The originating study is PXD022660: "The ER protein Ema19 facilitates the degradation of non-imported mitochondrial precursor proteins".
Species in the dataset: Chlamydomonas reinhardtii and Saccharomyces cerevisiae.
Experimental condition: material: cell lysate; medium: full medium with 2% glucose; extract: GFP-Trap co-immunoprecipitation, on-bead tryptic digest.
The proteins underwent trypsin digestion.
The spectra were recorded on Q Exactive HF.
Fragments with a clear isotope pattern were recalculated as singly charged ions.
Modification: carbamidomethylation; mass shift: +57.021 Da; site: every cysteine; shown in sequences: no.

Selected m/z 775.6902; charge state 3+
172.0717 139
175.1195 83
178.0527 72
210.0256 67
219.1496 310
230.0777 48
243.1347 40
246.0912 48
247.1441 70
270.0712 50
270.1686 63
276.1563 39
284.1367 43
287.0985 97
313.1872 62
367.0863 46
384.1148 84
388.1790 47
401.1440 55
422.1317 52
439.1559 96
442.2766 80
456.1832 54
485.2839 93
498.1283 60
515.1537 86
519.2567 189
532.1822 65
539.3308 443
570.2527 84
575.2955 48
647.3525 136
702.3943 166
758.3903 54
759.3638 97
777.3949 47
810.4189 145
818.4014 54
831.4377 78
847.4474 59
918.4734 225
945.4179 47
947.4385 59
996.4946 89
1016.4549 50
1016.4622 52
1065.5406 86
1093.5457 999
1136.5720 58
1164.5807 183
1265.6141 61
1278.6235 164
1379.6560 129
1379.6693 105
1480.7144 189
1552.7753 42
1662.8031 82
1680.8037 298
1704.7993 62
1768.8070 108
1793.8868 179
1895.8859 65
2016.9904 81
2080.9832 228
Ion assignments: 276.1563 is y2 +EK, 519.2567 is y4 +GW, 647.3525 is y5 +K, 810.4189 is y6 +Y, 996.4946 is y7 +W, 1093.5457 is y8 +P, 1164.5807 is y9 +A, 1278.6235 is y10 +N, 1379.6693 is y11 +T, 1480.7144 is y12 +T, 1680.8037 is y14 +EA, 1793.8868 is y15 +I, 172.0717 is b2 +NG, 287.0985 is b3 +D, 401.1440 is b4 +N, 532.1822 is b5 +M, 1662.8031 is y14-H2O, 270.0712 is b3-NH3, 384.1148 is b4-NH3, 515.1537 is b5-NH3, 1016.4549 is b18-H2O++, 230.0777 is int DN, 243.1347 is int IE, 246.0912 is int NM, 575.2955 is int PWYK, 818.4014 is int PWYKGW
Best candidate: NGDNMIEATTNAPWYKGWEK
Conf.: high, 99%
Elemental formula: C103H149N27O33S
Error: -1.9 ppm
Matched intensity: 50%
Backbone bonds with an ion: 15 of 19
Source protein: Elongation factor 1-alpha (TEF1, P02994)
Protein positions: 195-214
Protein's organism: Saccharomyces cerevisiae
Specificity: one end was not made by the enzyme
Order not fixed by the main ion series: N1-G2, E7-A8, G17-W18, E19-K20